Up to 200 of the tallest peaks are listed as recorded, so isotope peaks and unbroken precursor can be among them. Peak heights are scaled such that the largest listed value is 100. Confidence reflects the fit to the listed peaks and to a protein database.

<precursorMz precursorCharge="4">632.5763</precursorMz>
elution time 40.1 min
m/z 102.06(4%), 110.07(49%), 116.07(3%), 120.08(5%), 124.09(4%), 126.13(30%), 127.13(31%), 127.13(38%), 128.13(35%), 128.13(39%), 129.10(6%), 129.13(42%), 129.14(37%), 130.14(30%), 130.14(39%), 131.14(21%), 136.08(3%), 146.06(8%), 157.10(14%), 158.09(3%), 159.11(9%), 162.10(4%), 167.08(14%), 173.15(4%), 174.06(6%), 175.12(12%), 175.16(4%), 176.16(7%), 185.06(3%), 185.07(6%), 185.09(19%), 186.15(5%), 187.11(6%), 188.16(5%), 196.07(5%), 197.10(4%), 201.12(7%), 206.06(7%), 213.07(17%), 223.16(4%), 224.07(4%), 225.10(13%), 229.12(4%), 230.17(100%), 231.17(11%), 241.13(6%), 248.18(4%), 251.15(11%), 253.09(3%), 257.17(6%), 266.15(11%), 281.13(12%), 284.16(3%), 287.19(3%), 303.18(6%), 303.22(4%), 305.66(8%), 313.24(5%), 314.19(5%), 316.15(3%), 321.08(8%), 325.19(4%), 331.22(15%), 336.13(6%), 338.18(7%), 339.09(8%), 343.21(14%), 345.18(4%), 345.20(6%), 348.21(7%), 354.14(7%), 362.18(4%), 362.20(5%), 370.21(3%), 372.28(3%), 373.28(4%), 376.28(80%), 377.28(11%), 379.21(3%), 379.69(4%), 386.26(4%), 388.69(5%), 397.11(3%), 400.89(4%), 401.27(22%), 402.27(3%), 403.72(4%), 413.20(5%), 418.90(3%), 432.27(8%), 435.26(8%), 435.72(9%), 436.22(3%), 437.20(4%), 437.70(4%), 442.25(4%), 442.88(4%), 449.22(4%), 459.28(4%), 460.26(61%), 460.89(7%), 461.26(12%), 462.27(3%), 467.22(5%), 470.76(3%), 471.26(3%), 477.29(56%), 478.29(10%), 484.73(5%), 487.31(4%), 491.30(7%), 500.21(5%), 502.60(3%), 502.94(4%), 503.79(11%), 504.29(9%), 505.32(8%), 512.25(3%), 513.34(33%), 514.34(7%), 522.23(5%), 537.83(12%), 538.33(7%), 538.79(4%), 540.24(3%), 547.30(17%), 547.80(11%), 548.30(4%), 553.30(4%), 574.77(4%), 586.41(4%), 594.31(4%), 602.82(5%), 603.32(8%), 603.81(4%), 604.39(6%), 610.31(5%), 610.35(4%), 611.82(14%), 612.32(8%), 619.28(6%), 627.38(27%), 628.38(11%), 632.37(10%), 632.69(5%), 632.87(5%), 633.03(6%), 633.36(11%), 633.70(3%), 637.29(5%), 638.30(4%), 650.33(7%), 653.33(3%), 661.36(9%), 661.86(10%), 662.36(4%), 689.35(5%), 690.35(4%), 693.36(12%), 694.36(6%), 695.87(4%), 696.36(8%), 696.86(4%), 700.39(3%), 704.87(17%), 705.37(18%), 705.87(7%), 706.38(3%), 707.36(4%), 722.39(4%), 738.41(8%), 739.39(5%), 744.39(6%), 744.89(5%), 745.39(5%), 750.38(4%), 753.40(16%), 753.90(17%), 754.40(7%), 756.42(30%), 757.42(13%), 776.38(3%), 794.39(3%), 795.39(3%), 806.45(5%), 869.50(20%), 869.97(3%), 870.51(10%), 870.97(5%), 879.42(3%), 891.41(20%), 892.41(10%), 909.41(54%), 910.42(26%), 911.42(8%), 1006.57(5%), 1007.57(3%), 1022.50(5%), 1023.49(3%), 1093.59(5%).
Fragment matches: [(376.28, "y1"), (513.34, "y2"), (257.17, "y2(2+)"), (627.38, "y3"), (314.19, "y3(2+)"), (756.42, "y4"), (869.50, "y5"), (435.26, "y5(2+)"), (1006.57, "y6"), (503.79, "y6(2+)"), (1093.59, "y7"), (547.30, "y7(2+)"), (611.82, "y8(2+)"), (661.36, "y9(2+)"), (704.87, "y10(2+)"), (753.40, "y11(2+)"), (502.60, "y11(3+)"), (331.22, "b1"), (460.26, "b2"), (650.33, "b3"), (707.36, "b4"), (794.39, "b5"), (909.41, "b6"), (1022.50, "b7"), (610.35, "y3-NH3"), (738.41, "y4-H2O"), (739.39, "y4-NH3"), (538.79, "y7-NH3(2+)"), (602.82, "y8-H2O(2+)"), (695.87, "y10-H2O(2+)"), (696.36, "y10-NH3(2+)"), (744.39, "y11-H2O(2+)"), (442.25, "b2-H2O"), (689.35, "b4-H2O"), (776.38, "b5-H2O"), (891.41, "b6-H2O"), (303.22, "a1"), (432.27, "a2"), (157.10, "int(PS-CO)"), (159.11, "int(SV-CO)"), (167.08, "int(PS-H2O)"), (185.09, "int(PS)"), (187.11, "int(SV)"), (197.10, "int(SH-CO)"), (201.12, "int(DL-CO)"), (223.16, "int(HL-CO)"), (225.10, "int(SH)"), (229.12, "int(DL)"), (251.15, "int(HL)"), (266.15, "int(PSV-H2O)"), (284.16, "int(PSV)"), (316.15, "int(SDL)"), (336.13, "int(ESH-H2O)"), (338.18, "int(SHL)"), (354.14, "int(ESH)"), (413.20, "int(SDLP)"), (467.22, "int(ESHL)"), (637.29, "int(PSVESH)"), (102.06, "Imm-E"), (110.07, "Imm-H"), (230.17, "intact tag"), (126.13, "reporter ion"), (127.13, "reporter ion"), (127.13, "reporter ion"), (128.13, "reporter ion"), (128.13, "reporter ion"), (129.13, "reporter ion"), (129.14, "reporter ion"), (130.14, "reporter ion"), (130.14, "reporter ion"), (131.14, "reporter ion"), (231.17, "intact tag iso1"), (377.28, "y1 iso1"), (461.26, "b2 iso1"), (462.27, "b2 iso2"), (502.94, "y11(3+) iso1"), (504.29, "y6(2+) iso1"), (514.34, "y2 iso1"), (547.80, "y7(2+) iso1"), (548.30, "y7(2+) iso2"), (612.32, "y8(2+) iso1"), (628.38, "y3 iso1"), (638.30, "int(PSVESH) iso1"), (661.86, "y9(2+) iso1"), (662.36, "y9(2+) iso2"), (690.35, "b4-H2O iso1"), (696.86, "y10-NH3(2+) iso1"), (705.37, "y10(2+) iso1"), (705.87, "y10(2+) iso2"), (706.38, "y10(2+) iso3"), (753.90, "y11(2+) iso1"), (754.40, "y11(2+) iso2"), (757.42, "y4 iso1"), (795.39, "b5 iso1"), (870.51, "y5 iso1"), (892.41, "b6-H2O iso1"), (910.42, "b6 iso1"), (911.42, "b6 iso2"), (1007.57, "y6 iso1"), (1023.49, "b7 iso1")]
Best hit: [TMT6plex]-TEW[Trp->Kynurenin]GSDLPSVESHLENHK[TMT6plex] 90%
Chemical formula: C104[13C]8H173N27[15N]2O37
Protein: Dystonin (Dst, Q91ZU6)
Residues: 625-642
Organism: Mus musculus

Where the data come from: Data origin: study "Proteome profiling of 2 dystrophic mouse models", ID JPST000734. In terms of species, the sample is from Mus musculus. The sample: strain: C57BL/6 background; material: tibialis anterior muscle; health: mixed: healthy and Duchenne muscular dystrophy models; multiplexed genotypes: wild type, mdx, mdx52 (3 mice each); fraction: IEF fraction 65. Protease: trypsin. Fragmentation: HCD; instrument: Q Exactive.